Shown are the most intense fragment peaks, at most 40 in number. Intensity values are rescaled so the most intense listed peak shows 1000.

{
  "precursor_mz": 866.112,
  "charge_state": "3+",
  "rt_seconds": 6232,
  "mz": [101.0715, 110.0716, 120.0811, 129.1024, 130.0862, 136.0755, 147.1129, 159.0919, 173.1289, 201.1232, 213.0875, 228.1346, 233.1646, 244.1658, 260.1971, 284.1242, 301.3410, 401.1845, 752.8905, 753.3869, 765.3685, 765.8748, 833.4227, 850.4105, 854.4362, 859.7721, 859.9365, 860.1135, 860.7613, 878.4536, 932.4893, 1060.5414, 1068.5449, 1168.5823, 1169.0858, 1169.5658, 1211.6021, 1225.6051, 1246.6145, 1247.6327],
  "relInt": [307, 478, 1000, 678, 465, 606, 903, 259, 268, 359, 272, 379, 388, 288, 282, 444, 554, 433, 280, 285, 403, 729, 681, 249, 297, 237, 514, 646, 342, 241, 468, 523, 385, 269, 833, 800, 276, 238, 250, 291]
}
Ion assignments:
101.0715  immonium Q
120.0811  immonium F
129.1024  y1-H2O
130.0862  y1-NH3
147.1129  y1
159.0919  immonium W
233.1646  a2
260.1971  y2
752.8905  b13 2+
753.3869  b13 2+ isotope
859.9365  b15 2+
860.1135  precursor-H2O 3+
878.4536  y7
1060.5414  y17-NH3 2+
1168.5823  y20 2+
1169.0858  b20 2+
1225.6051  b21 2+
Assignment: LFGAAEVQRFNRDVDETIGW(diox)IK
Conf.: 35%
Measured neutral mass: 2595.314 Da

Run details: Biological source: Mus musculus. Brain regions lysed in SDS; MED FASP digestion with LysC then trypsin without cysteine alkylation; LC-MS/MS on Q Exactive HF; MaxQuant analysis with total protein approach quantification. Sample details: strain: C57BL/10J; extract: SDS lysate, MED FASP LysC and trypsin digest. Peptides were produced with trypsin as the protease. Acquired on Q Exactive HF with HCD.